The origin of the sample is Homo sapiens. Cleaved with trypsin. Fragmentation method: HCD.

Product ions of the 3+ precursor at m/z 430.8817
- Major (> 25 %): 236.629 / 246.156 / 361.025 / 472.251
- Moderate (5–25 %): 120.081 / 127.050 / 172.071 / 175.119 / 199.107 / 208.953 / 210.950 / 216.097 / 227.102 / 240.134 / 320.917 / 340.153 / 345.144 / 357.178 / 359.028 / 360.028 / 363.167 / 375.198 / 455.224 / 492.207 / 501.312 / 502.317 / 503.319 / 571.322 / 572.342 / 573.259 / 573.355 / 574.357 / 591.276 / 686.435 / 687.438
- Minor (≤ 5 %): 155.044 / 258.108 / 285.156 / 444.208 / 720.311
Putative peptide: FSQEVQ[Deamidated]VPEAR
Confidence in the match: 0.98
Mods: deamidation on Q6
Calculated mass: 1289.6252 Da
Intensity explained: 54%
Backbone bonds with an ion: 8 of 10
Residues the ladder does not order: F1-Q3
Matched peaks: 175.119 is y(1), 246.156 is y(2), 375.198 is y(3), 472.251 is y(4), 236.629 is y(4)(2+), 571.322 is y(5), 363.167 is b(3), 492.207 is b(4), 591.276 is b(5), 455.224 is y(4)-17, 199.107 is PE-28 internal, 216.097 is SQ internal, 227.102 is PE internal, 258.108 is QE internal, 357.178 is QEV internal, 444.208 is SQEV internal, 120.081 is imm F